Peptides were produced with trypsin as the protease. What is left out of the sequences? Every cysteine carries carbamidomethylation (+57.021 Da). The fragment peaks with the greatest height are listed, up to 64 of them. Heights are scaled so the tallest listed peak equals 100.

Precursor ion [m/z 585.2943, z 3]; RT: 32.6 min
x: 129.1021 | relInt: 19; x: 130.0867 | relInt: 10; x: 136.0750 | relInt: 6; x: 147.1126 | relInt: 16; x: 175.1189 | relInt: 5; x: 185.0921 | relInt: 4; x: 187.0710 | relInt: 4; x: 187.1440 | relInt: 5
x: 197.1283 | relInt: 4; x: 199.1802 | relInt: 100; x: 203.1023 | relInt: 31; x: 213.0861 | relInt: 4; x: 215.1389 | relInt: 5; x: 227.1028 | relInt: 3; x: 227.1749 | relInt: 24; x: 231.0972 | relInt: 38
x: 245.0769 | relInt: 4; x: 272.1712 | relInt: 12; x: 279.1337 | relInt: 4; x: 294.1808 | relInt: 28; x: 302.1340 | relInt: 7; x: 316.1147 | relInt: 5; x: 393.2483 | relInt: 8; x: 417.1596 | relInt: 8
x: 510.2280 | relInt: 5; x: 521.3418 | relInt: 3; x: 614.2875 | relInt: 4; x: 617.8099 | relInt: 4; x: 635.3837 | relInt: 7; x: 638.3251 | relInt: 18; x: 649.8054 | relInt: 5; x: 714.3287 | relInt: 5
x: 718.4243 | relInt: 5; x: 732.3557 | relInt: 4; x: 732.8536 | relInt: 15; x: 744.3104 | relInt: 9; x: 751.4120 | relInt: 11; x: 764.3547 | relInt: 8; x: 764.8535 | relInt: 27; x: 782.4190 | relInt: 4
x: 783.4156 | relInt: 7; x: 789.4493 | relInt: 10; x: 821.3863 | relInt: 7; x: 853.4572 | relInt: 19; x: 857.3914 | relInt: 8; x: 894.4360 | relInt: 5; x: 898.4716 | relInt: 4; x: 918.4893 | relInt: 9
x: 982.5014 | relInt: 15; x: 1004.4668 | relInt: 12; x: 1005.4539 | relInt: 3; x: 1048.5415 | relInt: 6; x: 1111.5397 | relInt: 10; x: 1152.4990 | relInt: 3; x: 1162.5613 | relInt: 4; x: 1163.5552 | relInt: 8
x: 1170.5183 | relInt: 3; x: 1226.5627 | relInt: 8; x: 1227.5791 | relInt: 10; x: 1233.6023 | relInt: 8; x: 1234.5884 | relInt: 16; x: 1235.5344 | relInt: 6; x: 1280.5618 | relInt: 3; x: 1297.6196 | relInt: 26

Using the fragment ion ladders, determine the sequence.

The precursor is at m/z 585.2943, its charge is 3+, and its neutral mass is 1752.861 Da.

Here is the y series, read from the C-terminus and starting from water plus a proton (19.018):
y1 147.1126: +128.0948 = K
y2 294.1808: +147.0682 = F
y3 393.2483: +99.0675 = V
y4 521.3418: +128.0935 = K
y5 635.3837: +114.0419 = N
y6 782.4190: +147.0353 = M(+15.99)
y7 853.4572: +71.0382 = A
y8 982.5014: +129.0442 = E
y9 1111.5397: +129.0383 = E
y10 1226.5627: +115.0230 = D
y11 1297.6196: +71.0569 = A
Intact peptide (MH+) less the final y ion: 456.25 = an unread stretch

The steps fix [gap 456.25]ADEEAM[+15.9949]NKVFK, where a mass stands for residues that they leave open.

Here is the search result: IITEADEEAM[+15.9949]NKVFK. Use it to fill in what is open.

Gap 456.25 -> IITE (456.258)
The whole peptide comes to 1752.860 Da, against 1752.861 measured.

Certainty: 99%
Fragment annotation: y1 = 147.1126; y2 = 294.1808; y3 = 393.2483; y3(2+) = 197.1283; y4 = 521.3418; y5 = 635.3837; y6 = 782.4190; y7 = 853.4572; y8 = 982.5014; y9 = 1111.5397; y10 = 1226.5627; y11 = 1297.6196; y13(2+) = 764.3547; b2 = 227.1749; y1-H2O = 129.1021; y1-NH3 = 130.0867; y6-CH4SO = 718.4243; y11-CH4SO = 1233.6023; y11-NH3 = 1280.5618; y13-CH4SO(2+) = 732.3557; a2 = 199.1802; AD internal = 187.0710; IT-CO internal = 187.1440; TE-CO internal = 203.1023; TE-H2O internal = 213.0861; IT internal = 215.1389; TE internal = 231.0972; DE internal = 245.0769; TEA internal = 302.1340; EAD internal = 316.1147; TEAD internal = 417.1596